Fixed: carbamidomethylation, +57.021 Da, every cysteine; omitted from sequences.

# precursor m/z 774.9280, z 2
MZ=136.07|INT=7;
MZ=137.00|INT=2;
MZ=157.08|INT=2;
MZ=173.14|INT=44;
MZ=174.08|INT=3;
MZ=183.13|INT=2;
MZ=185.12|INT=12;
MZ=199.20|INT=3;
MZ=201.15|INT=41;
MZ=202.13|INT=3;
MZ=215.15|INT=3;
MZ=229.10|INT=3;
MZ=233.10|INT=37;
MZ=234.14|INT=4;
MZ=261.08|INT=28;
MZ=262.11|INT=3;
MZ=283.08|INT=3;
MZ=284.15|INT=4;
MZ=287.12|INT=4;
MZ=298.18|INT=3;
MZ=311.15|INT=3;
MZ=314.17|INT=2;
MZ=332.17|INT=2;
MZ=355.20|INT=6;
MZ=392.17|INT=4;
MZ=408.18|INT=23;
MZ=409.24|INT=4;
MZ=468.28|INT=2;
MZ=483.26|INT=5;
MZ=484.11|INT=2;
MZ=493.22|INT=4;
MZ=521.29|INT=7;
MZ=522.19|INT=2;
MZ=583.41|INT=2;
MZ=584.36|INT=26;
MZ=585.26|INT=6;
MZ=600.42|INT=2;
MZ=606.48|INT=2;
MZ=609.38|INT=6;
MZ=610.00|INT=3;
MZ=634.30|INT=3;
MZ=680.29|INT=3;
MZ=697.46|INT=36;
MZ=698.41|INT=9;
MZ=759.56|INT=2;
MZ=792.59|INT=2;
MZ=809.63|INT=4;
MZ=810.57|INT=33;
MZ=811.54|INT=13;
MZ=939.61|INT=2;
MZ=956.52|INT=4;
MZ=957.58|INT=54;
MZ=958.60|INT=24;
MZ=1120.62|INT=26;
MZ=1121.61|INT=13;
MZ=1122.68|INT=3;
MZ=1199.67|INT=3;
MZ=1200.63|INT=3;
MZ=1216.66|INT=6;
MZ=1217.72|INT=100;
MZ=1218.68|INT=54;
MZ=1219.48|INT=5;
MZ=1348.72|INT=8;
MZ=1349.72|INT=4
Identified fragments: 185.12 y1 +R[Label:13C(6)15N(4)] | 284.15 y2 +V | 355.20 y3 +A | 483.26 y4 +Q | 584.36 y5 +T | 697.46 y6 +L | 810.57 y7 +L | 957.58 y8 +F | 1120.62 y9 +Y | 1217.72 y10 +P | 609.38 y10²⁺ | 1348.72 y11 +M | 201.15 b2 +SL | 332.17 b3 +M | 792.59 y7-H2O | 939.61 y8-H2O | 1199.67 y10-H2O | 1200.63 y10-NH3 | 183.13 b2-H2O | 314.17 b3-H2O | 173.14 a2 | 136.07 imm(Y) | 484.11 y4 isotope | 585.26 y5 isotope | 698.41 y6 isotope | 811.54 y7 isotope | 958.60 y8 isotope | 1121.61 y9 isotope | 1218.68 y10 isotope | 1349.72 y11 isotope
Proposed peptide: SLMPYFLLTQAVR[Label:13C(6)15N(4)], very strong, 99%
Precursor error: +0.3 ppm
Share of listed intensity explained: 74%
From protein: 26S proteasome non-ATPase regulatory subunit 3 (PSMD3, O43242)
Protein positions: 356-368
Protein's organism: Homo sapiens
Neutral mass: 1547.841 Da

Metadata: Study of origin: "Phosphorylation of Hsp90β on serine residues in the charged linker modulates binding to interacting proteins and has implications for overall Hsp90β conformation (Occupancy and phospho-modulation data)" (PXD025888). Origin (species): Homo sapiens. Measured on Orbitrap Fusion. Fragments were measured at unit resolution, so match them within 0.5 m/z.